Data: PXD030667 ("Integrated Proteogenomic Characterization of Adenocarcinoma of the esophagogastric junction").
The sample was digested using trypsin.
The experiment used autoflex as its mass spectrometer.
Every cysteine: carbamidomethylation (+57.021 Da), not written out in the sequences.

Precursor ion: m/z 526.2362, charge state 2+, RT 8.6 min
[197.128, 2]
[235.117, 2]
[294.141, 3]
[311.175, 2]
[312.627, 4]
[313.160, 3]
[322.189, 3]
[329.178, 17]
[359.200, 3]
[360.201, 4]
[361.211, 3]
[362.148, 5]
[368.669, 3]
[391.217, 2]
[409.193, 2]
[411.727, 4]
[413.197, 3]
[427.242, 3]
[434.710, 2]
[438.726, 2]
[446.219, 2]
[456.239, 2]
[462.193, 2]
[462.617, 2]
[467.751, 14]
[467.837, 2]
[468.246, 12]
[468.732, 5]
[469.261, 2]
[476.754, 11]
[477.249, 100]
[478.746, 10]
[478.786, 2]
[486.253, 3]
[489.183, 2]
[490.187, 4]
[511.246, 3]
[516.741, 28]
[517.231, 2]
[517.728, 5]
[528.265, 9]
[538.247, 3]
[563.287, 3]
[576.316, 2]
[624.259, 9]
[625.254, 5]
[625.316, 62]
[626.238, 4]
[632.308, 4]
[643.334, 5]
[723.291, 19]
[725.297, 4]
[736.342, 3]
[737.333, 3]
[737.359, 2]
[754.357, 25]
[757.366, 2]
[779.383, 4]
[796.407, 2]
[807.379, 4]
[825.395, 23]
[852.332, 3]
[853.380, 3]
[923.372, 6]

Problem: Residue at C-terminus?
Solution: Arginine, written R.

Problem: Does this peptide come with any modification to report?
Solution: Yes, this peptide carries phosphorylation on S6.

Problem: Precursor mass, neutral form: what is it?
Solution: First m/z − 1.00728, then × 2: 1050.458 Da.

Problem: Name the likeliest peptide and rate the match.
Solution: KAEPHS[+79.9663]FR
P(correct): 99%
Competing matches: none in contention

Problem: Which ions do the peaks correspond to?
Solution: y2 at 322.189 | y3 at 489.183 | y4 at 626.238 | y5 at 723.291 | y5++ at 362.148 | y6 at 852.332 | y7 at 923.372 | y7++ at 462.193 | b3 at 329.178 | b5 at 563.287 | y4-H3PO4 at 528.265 | y5-H3PO4 at 625.316 | y5-H3PO4++ at 313.160 | y6-H3PO4 at 754.357 | y7-H3PO4 at 825.395 | y7-H3PO4++ at 413.197 | b6-H3PO4 at 632.308 | b7-H3PO4 at 779.383 | precursor-H3PO4++ at 477.249 | precursor-H2O++ at 517.231 | precursor-NH3++ at 517.728 | int. PH at 235.117

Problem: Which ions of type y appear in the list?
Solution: y2, y3, y4, y5, y6 and y7.

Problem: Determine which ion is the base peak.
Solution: The identity of the m/z 477.249 peak is precursor-H3PO4++: the whole peptide after loss of phosphoric acid.

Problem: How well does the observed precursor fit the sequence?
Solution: theoretical_mz=526.2397; error=-6.6 ppm.

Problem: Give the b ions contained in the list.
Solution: b3 and b5.